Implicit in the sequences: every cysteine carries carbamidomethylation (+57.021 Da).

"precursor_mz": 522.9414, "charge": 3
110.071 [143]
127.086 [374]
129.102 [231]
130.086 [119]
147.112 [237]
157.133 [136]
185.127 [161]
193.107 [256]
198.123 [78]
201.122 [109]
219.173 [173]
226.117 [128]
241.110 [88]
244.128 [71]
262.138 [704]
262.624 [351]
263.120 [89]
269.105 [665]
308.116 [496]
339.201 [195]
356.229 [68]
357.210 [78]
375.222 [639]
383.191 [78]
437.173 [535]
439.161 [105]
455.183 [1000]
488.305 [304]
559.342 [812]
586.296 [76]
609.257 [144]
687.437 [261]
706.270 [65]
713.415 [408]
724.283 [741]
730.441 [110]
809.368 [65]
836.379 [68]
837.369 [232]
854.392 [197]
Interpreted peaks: 147.11 -> y1, 262.14 -> y2, 375.22 -> y3, 488.31 -> y4, 559.34 -> y5, 730.44 -> y6, 269.11 -> b2, 455.18 -> b3, 609.26 -> b5, 724.28 -> b6, 837.37 -> b7, 129.10 -> y1-18, 130.09 -> y1-17, 244.13 -> y2-18, 357.21 -> y3-18, 713.42 -> y6-17, 437.17 -> b3-18, 706.27 -> b6-18, 241.11 -> a2, 809.37 -> a7, 157.13 -> int. AI-28, 185.13 -> int. AI, 356.23 -> int. IK(+43.01)A, 383.19 -> int. PGDI, 110.07 -> imm. H
First choice: HMWPGDIK(+43.01)AILDK
Certainty: 90%
PTMs: carbamylation on K8
Matched intensity: 73%
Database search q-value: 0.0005
Order not fixed by the main ion series: H1-M2, P4-G5

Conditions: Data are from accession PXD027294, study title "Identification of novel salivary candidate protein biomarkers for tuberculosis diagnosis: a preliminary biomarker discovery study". Source species: Homo sapiens. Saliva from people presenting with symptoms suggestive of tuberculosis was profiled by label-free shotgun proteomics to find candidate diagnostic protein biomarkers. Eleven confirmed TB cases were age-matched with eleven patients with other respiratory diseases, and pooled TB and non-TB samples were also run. Sample details: material: saliva. The protein sample was treated with trypsin for digestion. For these measurements the instrument was Q Exactive and fragmentation was done by HCD.